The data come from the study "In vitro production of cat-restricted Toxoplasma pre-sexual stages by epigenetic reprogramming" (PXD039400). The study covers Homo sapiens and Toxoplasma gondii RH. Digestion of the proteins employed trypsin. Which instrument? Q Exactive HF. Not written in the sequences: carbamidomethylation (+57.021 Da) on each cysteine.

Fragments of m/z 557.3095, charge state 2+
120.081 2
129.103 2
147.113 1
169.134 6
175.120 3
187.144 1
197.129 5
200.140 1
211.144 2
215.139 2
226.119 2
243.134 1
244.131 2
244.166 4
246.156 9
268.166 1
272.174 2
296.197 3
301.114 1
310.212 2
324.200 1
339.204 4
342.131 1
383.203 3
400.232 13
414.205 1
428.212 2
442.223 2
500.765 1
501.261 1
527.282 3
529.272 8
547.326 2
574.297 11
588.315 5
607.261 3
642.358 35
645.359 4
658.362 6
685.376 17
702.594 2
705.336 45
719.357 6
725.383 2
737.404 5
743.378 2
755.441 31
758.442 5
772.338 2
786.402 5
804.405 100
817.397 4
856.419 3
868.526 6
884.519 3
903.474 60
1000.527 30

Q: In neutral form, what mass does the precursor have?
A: It is 1112.604 Da, since (m/z − 1.00728) × 2 gives that value.

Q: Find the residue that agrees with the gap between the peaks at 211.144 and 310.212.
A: The gap is 99.068, which matches valine (V), residue mass 99.068.

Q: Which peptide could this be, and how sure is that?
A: IPVVMNVDAR 99%

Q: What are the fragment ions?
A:
175.120: y1
246.156: y2
574.297: y5
705.336: y6
804.405: y7
903.474: y8
1000.527: y9
500.765: y9²⁺
211.144: b2
310.212: b3
786.402: y7-H2O
169.134: int PV-CO
197.129: int PV
296.197: int PVV

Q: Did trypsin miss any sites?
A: No, none.

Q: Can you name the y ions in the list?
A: y1, y2, y5, y6, y7, y8 and y9.

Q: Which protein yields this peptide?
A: Acyl transferase domain-containing protein (BN1205_066950, V4ZJM0, Toxoplasma gondii), residues 430 to 439.

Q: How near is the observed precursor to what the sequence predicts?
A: +2.9 ppm, based on a calculated m/z of 557.3079.